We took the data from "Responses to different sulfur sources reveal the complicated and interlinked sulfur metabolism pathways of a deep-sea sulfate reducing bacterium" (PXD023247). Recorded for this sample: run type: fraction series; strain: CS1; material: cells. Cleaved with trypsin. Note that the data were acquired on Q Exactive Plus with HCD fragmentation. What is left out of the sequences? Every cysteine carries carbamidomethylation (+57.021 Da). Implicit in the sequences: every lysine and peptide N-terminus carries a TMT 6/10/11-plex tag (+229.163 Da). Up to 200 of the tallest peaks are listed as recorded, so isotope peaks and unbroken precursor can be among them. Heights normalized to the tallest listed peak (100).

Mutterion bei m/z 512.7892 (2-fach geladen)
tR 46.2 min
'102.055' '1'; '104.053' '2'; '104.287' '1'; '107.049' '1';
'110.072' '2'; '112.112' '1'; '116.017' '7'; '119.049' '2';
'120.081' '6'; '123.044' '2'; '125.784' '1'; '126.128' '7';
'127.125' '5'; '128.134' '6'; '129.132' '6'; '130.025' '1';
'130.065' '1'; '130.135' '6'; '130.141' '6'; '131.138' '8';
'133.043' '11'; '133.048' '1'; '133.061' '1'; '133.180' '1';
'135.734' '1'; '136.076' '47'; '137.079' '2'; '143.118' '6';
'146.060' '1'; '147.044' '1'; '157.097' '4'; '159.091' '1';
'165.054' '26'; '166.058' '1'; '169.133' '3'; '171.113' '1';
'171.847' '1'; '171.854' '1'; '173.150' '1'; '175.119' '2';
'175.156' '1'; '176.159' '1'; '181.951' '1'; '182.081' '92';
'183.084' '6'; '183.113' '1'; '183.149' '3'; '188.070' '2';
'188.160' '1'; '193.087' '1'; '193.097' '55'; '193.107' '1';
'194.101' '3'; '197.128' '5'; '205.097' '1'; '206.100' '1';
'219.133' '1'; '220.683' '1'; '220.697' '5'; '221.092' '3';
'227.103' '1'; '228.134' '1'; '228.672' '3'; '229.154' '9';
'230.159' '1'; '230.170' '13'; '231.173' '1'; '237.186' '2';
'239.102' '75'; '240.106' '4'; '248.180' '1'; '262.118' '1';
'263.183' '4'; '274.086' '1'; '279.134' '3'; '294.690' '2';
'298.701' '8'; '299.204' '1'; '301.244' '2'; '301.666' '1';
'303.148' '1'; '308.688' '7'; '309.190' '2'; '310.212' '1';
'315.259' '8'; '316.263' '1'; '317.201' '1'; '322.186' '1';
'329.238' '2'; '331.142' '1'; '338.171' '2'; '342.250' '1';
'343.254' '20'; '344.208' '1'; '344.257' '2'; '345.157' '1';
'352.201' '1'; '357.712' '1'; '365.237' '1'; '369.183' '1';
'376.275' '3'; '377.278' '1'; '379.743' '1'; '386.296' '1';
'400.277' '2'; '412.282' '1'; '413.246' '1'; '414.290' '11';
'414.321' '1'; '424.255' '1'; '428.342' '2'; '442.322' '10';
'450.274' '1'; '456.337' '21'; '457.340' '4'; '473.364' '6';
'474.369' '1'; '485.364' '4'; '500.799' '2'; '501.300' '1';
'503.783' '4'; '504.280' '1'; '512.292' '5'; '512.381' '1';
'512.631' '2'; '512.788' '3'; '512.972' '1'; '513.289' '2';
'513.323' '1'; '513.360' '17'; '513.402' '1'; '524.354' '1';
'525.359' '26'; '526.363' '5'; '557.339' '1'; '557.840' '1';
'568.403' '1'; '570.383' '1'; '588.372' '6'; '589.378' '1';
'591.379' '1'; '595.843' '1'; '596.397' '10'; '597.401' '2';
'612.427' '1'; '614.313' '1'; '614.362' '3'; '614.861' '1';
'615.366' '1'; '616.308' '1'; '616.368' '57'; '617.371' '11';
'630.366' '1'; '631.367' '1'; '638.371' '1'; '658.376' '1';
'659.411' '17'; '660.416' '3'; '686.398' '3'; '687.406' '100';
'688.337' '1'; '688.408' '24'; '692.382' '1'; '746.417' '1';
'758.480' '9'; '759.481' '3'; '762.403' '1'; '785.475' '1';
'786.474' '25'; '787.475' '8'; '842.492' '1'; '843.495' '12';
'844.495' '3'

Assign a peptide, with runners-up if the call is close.
* ILCAVGY 0.99

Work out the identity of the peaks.
reporter: 126.128
reporter: 127.125
reporter: 128.134
reporter: 129.132
reporter: 130.135
reporter: 130.141
reporter: 131.138
imm(C(cam)): 133.043
imm(Y): 136.076
imm(Y) 13C: 137.079
internal AV-28: 143.118
internal VG: 157.097
internal AV: 171.113
y1: 182.081
y1 13C: 183.084
y2-18: 221.092
internal AVG: 228.134
cleaved tag: 230.170
cleaved tag 13C: 231.173
y2: 239.102
y2 13C: 240.106
a1: 315.259
a1 13C: 316.263
internal CAV: 331.142
y3: 338.171
b1: 343.254
b1 13C: 344.257
internal LCA: 345.157
a2: 428.342
b2: 456.337
b2 13C: 457.340
prec-18^2+: 503.783
prec^2+: 512.788
prec^2+ 13C: 513.289
a3: 588.372
a3 13C: 589.378
b3: 616.368
b3 13C: 617.371
a4: 659.411
a4 13C: 660.416
b4: 687.406
b4 13C: 688.408
a5: 758.480
a5 13C: 759.481
b5: 786.474
b5 13C: 787.475
b6: 843.495
b6 13C: 844.495

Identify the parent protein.
Arginine biosynthesis bifunctional protein ArgJ (argJ, A0ABX6NF04), residues 316 to 322.